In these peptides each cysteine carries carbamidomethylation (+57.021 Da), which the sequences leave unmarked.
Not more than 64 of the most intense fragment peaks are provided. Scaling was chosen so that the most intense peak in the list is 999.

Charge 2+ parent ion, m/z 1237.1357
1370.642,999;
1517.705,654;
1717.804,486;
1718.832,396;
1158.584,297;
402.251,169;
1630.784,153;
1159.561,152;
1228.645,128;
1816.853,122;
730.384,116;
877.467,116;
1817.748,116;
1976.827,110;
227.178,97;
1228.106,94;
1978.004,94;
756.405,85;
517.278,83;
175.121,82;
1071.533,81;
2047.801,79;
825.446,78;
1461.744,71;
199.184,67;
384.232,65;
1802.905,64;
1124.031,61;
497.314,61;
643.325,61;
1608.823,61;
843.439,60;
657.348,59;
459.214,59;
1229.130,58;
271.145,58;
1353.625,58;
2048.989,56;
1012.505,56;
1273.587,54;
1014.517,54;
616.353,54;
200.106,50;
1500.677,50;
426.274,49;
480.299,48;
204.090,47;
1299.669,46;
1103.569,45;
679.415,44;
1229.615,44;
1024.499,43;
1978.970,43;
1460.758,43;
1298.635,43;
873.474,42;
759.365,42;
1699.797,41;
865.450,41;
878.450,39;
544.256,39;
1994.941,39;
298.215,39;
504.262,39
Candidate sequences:
1. LIAQACVSIFPDSGHFNVDNIR - confident
PTMs: only the fixed ones
Chemical formula: C109H169N31O33S
Theoretical neutral mass: 2472.2220 Da
Bonds covered: 19 of 21
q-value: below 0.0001
From protein: T-complex protein 1 subunit theta (CCT8, P50990)
Location: 182-203
Measured neutral mass: 2472.257 Da
Residues the ladder does not order: N20-I21
Identified fragments:
y1	175.121
y3	402.251
y4	517.278
y5	616.353
y6	730.384
y7	877.467
y8	1014.517
y9	1071.533
y10	1158.584
y11	1273.587
y12	1370.642
y13	1517.705
y13^2	759.365
y14	1630.784
y15	1717.804
y18^2	1024.499
y20^2	1124.031
b2	227.178
b3	298.215
b4	426.274
b5	497.314
b6	657.348
b7	756.405
b8	843.439
y12-17	1353.625
y13-17	1500.677
y15-18	1699.797
b8-18	825.446
b12-17	1298.635
a2	199.184
parent-18^2	1228.106
internal-AQ	200.106

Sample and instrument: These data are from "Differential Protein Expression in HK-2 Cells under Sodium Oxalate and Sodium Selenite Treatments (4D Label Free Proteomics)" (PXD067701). The sample analysed here came from Homo sapiens. Conditions of this sample: strain: HK-2; material: cells; treatment: sodium oxalate. Peptides were produced with trypsin as the protease. For these measurements the instrument was Q Exactive and fragmentation was done by HCD.